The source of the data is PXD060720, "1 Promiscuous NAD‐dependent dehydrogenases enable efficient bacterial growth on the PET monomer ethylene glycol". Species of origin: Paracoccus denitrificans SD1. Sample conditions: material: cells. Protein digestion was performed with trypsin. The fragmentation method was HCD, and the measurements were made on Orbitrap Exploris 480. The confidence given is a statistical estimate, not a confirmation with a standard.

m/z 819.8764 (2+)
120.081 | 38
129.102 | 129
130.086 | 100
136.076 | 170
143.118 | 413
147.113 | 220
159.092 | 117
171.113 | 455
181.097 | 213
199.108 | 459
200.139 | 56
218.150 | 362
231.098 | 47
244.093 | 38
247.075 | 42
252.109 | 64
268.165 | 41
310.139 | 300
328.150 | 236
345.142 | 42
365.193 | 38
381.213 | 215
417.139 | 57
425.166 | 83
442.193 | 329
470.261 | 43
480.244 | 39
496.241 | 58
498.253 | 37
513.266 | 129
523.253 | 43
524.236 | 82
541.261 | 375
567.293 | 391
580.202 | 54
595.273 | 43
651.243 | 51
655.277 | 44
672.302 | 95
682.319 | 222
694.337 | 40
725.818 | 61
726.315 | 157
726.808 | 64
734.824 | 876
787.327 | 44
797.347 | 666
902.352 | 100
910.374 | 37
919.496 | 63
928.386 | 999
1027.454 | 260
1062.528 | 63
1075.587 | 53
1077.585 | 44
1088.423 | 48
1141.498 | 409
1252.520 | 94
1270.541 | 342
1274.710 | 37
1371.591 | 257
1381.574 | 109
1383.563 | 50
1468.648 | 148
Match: GLPTENVMN(deam)DWYAK
Assignment confidence: 99%
Chemical formula: C73H107N17O24S; Error: -0.8 ppm; Bonds covered: 12 of 13; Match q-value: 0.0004; Observed mass: 1637.738 Da; Order taken from the database: G1-L2
Peak assignments: y7 = 928.386, y12++ = 734.824, y6 = 797.347, int(PT) = 199.108, b2 = 171.113, a2 = 143.118, y9 = 1141.498, y4 = 567.293, int(PTENV) = 541.261, y2 = 218.150, y10 = 1270.541, int(PTEN) = 442.193, int(PTE-H2O) = 310.139, y8 = 1027.454, y11 = 1371.591, int(PTE) = 328.150, y5 = 682.319, y1 = 147.113, y3 = 381.213, int(PT-H2O) = 181.097, imm(Y) = 136.076, y12-NH3++ = 726.315, y12 = 1468.648, y1-H2O = 129.102, imm(W) = 159.092, y1-NH3 = 130.086, int(PTENVM) = 672.302, y10-H2O = 1252.520, y12-H2O++ = 725.818, int(N(deam)DW) = 417.139, y2-H2O = 200.139, int(N(deam)DWY) = 580.202, int(TE) = 231.098, b6-NH3 = 595.273, a5 = 470.261, int(TEN) = 345.142, int(MN(deam)) = 247.075, b3 = 268.165, b7-NH3 = 694.337, b5-H2O = 480.244, int(EN) = 244.093, b5 = 498.253, y7-H2O = 910.374